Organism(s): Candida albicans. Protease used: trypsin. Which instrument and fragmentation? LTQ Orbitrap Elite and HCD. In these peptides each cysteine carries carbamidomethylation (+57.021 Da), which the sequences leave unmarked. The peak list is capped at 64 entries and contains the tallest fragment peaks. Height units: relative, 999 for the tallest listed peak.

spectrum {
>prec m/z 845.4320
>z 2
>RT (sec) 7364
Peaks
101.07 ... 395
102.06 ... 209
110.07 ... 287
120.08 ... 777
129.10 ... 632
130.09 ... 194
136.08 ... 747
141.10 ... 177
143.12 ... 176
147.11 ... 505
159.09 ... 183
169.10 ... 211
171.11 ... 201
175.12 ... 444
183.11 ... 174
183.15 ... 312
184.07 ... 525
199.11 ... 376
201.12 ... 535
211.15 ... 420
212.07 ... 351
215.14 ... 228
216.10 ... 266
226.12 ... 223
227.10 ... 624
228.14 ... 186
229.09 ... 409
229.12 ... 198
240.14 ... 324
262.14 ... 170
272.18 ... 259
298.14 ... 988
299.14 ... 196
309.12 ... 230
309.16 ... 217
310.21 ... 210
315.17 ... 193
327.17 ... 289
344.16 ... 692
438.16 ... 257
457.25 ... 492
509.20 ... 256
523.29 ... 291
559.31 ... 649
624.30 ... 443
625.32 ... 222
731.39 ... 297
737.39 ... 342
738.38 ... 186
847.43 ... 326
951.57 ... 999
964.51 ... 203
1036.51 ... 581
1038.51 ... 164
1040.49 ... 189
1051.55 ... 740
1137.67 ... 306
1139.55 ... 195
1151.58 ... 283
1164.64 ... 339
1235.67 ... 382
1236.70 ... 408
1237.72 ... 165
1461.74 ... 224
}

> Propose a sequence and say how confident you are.
NNPEAISNILTNFDK
Confidence in the match: 0.99

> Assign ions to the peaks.
y1 = 147.11 | y2 = 262.14 | y5 = 624.30 | y6 = 737.39 | y8 = 964.51 | y9 = 1051.55 | y10 = 1164.64 | y11 = 1235.67 | y13^2+ = 731.39 | b2 = 229.09 | y1-H2O = 129.10 | y1-NH3 = 130.09 | b2-NH3 = 212.07 | b3-NH3 = 309.12 | b4-NH3 = 438.16 | b5-NH3 = 509.20 | int. PEA = 298.14 | int. ISN = 315.17 | immonium E = 102.06 | immonium F = 120.08

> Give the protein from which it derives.
Nucleotide exchange factor SIL1 (SIL1, Q5A360), residues 213 to 227.

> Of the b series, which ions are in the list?
b2.

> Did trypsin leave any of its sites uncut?
No, none.

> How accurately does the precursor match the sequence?
Calc. m/z 845.4258, error +7.4 ppm.